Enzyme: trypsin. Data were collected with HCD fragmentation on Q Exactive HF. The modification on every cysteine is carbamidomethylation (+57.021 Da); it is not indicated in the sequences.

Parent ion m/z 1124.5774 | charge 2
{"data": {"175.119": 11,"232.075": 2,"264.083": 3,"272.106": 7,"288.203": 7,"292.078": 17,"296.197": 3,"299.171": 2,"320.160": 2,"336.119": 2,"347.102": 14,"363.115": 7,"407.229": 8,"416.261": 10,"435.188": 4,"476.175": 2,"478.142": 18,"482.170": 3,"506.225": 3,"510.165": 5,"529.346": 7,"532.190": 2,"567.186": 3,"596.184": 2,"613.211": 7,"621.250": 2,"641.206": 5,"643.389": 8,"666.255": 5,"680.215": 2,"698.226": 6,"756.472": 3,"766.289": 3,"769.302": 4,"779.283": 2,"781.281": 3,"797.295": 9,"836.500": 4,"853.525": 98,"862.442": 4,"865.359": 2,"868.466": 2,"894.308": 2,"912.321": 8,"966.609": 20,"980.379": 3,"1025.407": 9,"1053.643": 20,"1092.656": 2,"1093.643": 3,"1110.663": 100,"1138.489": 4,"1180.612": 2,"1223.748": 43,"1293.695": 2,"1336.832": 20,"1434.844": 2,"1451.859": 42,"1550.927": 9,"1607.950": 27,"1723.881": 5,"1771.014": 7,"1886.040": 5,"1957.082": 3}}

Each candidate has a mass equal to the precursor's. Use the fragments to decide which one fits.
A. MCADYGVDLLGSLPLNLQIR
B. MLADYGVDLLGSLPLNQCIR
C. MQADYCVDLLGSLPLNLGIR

The peptide is MCADYGVDLLGSLPLNLQIR (A). In terms of matched b and y ions, the counts are 27 for A, 2 for B and 2 for C.

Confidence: 99%
Assignments:
1110.663: y10+
853.525: y7+
1223.748: y11+
1451.859: y13+
1607.950: y15+
1053.643: y9+
966.609: y8+
1336.832: y12+
478.142: b4+
292.078: b2+
347.102: internal-CAD
175.119: y1+
416.261: y3+
1550.927: y14+
797.295: b7+
1025.407: b9+
643.389: y5+
912.321: b8+
613.211: a5+
288.203: y2+
1771.014: y16+
529.346: y4+
363.115: b3+
698.226: b6+
641.206: b5+
510.165: internal-CADY
1886.040: y17+
435.188: internal-DYGV
1138.489: b10+
836.500: y7-NH3+
769.302: a7+
1093.643: y10-NH3+
1957.082: y18+
264.083: a2+
756.472: y6+
232.075: internal-CA
336.119: internal-DYG
779.283: b7-H2O+
1092.656: y10-H2O+
1434.844: y13-NH3+
894.308: b8-H2O+
680.215: b6-H2O+
320.160: internal-YGV